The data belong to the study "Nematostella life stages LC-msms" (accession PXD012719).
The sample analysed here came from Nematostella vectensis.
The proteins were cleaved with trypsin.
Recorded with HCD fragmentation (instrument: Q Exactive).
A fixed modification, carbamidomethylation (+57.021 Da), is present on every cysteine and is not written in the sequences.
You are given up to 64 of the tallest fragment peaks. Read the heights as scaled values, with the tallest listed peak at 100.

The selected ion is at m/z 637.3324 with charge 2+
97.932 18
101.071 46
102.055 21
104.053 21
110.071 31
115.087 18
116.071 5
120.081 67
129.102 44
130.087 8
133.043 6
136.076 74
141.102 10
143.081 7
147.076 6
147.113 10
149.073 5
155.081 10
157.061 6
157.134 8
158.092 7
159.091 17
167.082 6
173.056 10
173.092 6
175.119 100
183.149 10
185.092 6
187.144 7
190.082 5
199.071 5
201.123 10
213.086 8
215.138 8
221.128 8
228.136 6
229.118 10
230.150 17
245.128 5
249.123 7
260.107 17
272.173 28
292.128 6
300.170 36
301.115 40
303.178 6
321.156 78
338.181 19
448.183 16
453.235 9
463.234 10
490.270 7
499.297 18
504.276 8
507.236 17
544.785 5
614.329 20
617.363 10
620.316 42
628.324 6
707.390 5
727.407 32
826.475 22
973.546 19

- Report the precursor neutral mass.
  1272.650 Da, where the mass equals 2 times (m/z − 1.00728).

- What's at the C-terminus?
  Arginine, i.e. R.

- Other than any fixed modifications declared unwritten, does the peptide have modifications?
  Nope.

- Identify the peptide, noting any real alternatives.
  DGQFVIDLNPR
Posterior probability: 99%

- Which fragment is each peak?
  175.12 y1+ +R; 272.17 y2+ +P; 499.30 y4+ +LN; 614.33 y5+ +D; 727.41 y6+ +I; 826.48 y7+ +V; 973.55 y8+ +F; 173.06 b2+ +DG; 301.12 b3+ +Q; 448.18 b4+ +F; 158.09 y1-NH3+; 628.32 p-H2O++; 101.07 immonium Q; 120.08 immonium F

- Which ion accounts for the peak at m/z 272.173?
  m/z 272.173 is y2+: the last 2 residues (PR), charge 1+.